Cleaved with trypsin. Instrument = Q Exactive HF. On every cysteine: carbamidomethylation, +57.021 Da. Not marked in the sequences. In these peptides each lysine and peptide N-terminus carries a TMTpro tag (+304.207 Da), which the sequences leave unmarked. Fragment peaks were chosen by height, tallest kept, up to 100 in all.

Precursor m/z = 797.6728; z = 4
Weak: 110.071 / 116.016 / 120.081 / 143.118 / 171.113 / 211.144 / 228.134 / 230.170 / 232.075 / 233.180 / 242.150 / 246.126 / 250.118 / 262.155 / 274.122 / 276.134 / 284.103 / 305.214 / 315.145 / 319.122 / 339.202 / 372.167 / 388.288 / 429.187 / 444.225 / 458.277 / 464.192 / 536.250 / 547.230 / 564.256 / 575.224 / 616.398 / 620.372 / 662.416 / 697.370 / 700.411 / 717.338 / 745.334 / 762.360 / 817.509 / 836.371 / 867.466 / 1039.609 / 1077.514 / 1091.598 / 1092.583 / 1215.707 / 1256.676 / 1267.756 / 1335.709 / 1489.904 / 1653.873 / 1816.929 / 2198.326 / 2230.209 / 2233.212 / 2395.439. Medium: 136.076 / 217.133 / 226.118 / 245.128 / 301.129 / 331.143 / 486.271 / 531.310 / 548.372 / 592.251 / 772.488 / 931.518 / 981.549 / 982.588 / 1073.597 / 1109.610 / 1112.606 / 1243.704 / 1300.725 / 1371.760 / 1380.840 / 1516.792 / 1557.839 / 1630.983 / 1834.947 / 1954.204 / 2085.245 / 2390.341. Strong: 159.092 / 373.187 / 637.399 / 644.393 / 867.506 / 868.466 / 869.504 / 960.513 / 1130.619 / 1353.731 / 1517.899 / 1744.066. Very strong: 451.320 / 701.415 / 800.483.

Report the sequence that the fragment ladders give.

The precursor has m/z 797.6728 and charge 4+, which gives a neutral mass of 3186.662 Da.

Reading from the C-terminal end, the y series starts at water plus a proton (19.018):
y1 451.320: +432.302 = K(+304.21)
y2 637.399: +186.079 = W
y4 868.466: +231.067 = perhaps A + C(+57.02) (order unknown)
y5 981.549: +113.083 = L/I
y6 1109.610: +128.061 = Q
y7 1256.676: +147.066 = F
y8 1353.731: +97.055 = P
y9 1516.792: +163.061 = Y
y11 1816.929: +300.137 = perhaps H + Y, or N + W (order unknown)
MH+ minus the last y ion: 1370.74 = unidentified residues

b-ion series, N-terminus onward, starting at 1.007 (a proton):
b2 531.310: +530.303 = perhaps E + P, after taking off the terminal +304.21 (order unknown)
b3 644.393: +113.083 = L/I
b4 701.415: +57.022 = G
b5 800.483: +99.068 = V
b6 960.513: +160.030 = C(+57.02)
b7 1073.597: +113.084 = L/I
b8 1130.619: +57.022 = G
b9 1243.704: +113.085 = L/I
b10 1300.725: +57.021 = G
b11 1371.760: +71.035 = A
b12 1557.839: +186.079 = W
b14 1834.947: +277.108 = perhaps N + Y (order unknown)

Across the two ladders, b 1557.839 to the complement of y 1516.792: 114.05 = N

Result: (530.303 Da)LGVCLGLGAWNYPFQL(231.067 Da)WK, incomplete where a mass is shown. I and L are not distinguished.

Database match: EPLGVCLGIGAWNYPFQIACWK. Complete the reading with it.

530.303 Da is (tmtpro)-EP, whose residues add up to 530.303.
231.067 Da is AC(cam), whose residues add up to 231.068.
Whole peptide: calculated 3186.664 Da, measured 3186.662.

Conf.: high, 99%
Ion assignments: F immonium (120.081), Y immonium (136.076), internal LG-CO (143.118), W immonium (159.092), internal LG (171.113), internal PL (211.144), internal PF-CO (217.133), internal GIG (228.134), internal AC (232.075), internal QI (242.150), internal PF (245.128), internal CL-CO (246.126), internal CL (274.122), internal FQ (276.134), internal WN (301.129), intact tag (305.214), internal GAW (315.145), internal CLG (331.143), internal AWN (372.167), internal PFQ (373.187), internal GAWN (429.187), internal CLGI (444.225), y1 (451.320), internal WNY (464.192), internal PFQI (486.271), b2 (531.310), internal YPFQ (536.250), a3 (616.398), y2-NH3 (620.372), y2 (637.399), b3 (644.393), b4 (701.415), internal PFQIAC (717.338), a5 (772.488), b5 (800.483), y4 (868.466), b6 (960.513), y5 (981.549), b7 (1073.597), y6-NH3 (1092.583), y6 (1109.610), b8-H2O (1112.606), b8 (1130.619), a9 (1215.707), b9 (1243.704), y7 (1256.676), b10 (1300.725), y8 (1353.731), b11 (1371.760), y9 (1516.792), b12 (1557.839), b13-H2O (1653.873), y11 (1816.929), b14 (1834.947)